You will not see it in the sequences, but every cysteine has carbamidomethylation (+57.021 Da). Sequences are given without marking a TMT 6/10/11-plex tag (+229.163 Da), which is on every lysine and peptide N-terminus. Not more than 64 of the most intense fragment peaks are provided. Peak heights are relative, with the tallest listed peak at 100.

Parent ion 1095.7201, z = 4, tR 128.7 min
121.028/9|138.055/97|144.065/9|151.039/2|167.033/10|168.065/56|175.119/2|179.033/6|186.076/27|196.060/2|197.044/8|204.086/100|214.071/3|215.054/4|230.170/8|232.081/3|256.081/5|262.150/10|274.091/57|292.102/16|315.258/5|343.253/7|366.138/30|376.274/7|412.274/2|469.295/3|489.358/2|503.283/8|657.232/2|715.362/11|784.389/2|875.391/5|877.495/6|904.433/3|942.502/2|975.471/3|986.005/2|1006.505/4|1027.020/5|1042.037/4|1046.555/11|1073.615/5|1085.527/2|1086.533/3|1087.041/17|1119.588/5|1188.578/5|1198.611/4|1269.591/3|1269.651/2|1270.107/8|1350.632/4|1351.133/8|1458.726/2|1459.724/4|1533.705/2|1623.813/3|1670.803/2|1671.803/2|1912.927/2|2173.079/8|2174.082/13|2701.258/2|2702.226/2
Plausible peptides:
  LCPDCPLLAPLN[+2407.8518]DSR via the M+2 peak, probability 90%
Calculated mass: 4376.8482 Da; Intensity explained: 78%; Bonds covered: 9 of 14; Protein match: Alpha-2-HS-glycoprotein (AHSG, P12763); Position in protein: 145-159; Precursor neutral mass: 4378.851 Da (M+2 peak)
Peak labels:
* 204.086 = HexNAc
* 138.055 = HexNAc fragment
* 274.091 = NeuAc-H2O
* 168.065 = HexNAc-2H2O
* 366.138 = HexHexNAc
* 186.076 = HexNAc-H2O
* 1087.041 = Y1²⁺
* 292.102 = NeuAc
* 2174.082 = Y1 iso1
* 715.362 = b4
* 262.150 = y2
* 144.065 = HexNAc fragment
* 2173.079 = Y1
* 230.170 = tag ion
* 1351.133 = Y4²⁺ iso1
* 503.283 = b2
* 343.253 = b1
* 1188.578 = Y2²⁺
* 875.391 = b5
* 315.258 = a1
* 1350.632 = Y4²⁺
* 1198.611 = b8
* 1086.533 = b7 iso1
* 1269.651 = b9
* 1085.527 = b7
* 175.119 = y1
* 657.232 = HexHexNAcNeuAc

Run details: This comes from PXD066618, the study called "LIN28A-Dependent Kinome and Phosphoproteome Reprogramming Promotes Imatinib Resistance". The sample comes from Homo sapiens. The study compares the proteome and phosphoproteome of the K562 chronic myeloid leukemia cell line with an imatinib-resistant derivative (ImR), cultured with or without imatinib, to find mediators of tyrosine kinase inhibitor resistance. Further TMT plexes compare ImR cells with LIN28A shRNA knockdown against scrambled control, and K562 cells overexpressing LIN28A against empty vector. Each run is a high-pH fraction of one multiplexed TMT-11plex pool, so conditions are mixed within each run. Recorded for this sample: material: cells; medium: IMDM with GlutaMAX and 10% fetal bovine serum; extract: pSer/pThr phosphopeptides (Ti4+-IMAC). Protease for the digest: trypsin. Spectra were acquired by HCD fragmentation; the instrument was Q Exactive Plus.